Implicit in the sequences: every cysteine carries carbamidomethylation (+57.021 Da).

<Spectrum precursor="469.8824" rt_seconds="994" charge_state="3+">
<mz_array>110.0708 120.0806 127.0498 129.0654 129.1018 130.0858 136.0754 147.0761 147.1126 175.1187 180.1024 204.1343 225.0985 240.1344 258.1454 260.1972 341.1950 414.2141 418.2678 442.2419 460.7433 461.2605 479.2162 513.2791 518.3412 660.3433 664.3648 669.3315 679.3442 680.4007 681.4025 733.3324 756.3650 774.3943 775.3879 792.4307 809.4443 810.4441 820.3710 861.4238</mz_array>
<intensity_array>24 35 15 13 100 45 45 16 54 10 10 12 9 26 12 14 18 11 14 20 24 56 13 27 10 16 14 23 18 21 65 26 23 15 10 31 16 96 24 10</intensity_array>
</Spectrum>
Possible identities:
1. GDIM[+15.9949]NSNFATHGK, very high, 99%
Modifications: oxidation on M4 | Theoretical neutral mass: 1406.6249 Da | Precursor error: +0.4 ppm | Cleavages seen: 8 of 12 | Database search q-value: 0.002 | Protein: Nuclease associated modular domain-containing protein (KIW84_072495, A0A9D4ZV72) | Residues: 372-384 | Measured neutral mass: 1406.625 Da
Peak annotations: Imm-H at 110.0708 | Imm-F at 120.0806 | y1-H2O+ at 129.1018 | y1-NH3+ at 130.0858 | y1+ at 147.1126 | y2+ at 204.1343 | a3+ at 258.1454 | y3+ at 341.1950 | y4+ at 442.2419 | y5+ at 513.2791 | y6+ at 660.3433 | y7+ at 774.3943 | y8+ at 861.4238

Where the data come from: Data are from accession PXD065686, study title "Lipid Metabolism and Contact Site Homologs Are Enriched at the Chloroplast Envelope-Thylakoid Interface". Sampled organism(s): Lathyrus oleraceus. Experimental condition: material: chloroplast membrane fraction; extract: sucrose gradient membrane fraction, in-gel tryptic digest. Peptides were generated by digestion with trypsin. Instrument used: Orbitrap Eclipse.